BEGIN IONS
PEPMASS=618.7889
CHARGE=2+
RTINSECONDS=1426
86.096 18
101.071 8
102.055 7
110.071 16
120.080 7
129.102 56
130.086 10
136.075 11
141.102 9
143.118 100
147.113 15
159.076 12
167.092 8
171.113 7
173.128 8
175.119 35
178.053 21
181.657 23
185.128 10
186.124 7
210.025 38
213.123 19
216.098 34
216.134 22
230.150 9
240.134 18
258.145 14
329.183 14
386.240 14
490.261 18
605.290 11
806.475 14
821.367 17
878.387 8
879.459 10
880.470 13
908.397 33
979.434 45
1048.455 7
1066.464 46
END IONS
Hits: {"[Carbamidomethyl]-LSASSEDISDR": "probable, 85%"}
Formula: C48H81N15O23 | Theoretical neutral mass: 1235.5630 Da | Matched intensity: 52% | Bond coverage: 7 of 10 | Order not fixed by the main ion series: S5-E6, I8-D10
Annotated peaks: 143.118: a1, 1066.464: y10, 979.434: y9, 175.119: y1, 908.397: y8, 490.261: y4, 240.134: b2-H2O, 86.096: immonium L/I, 821.367: y7, 258.145: b2, 329.183: b3, 159.076: internal SA, 605.290: y5, 230.150: a2, 171.113: b1, 102.055: immonium E, 1048.455: y10-H2O

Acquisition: The sample was obtained from Mus musculus. The sample: material: keratinocytes; genotype: Cre-inducible TurboID-MAP3K1 transgenic. Proteins were digested with trypsin. The measurements used Orbitrap Eclipse as the mass spectrometer and HCD for fragmentation.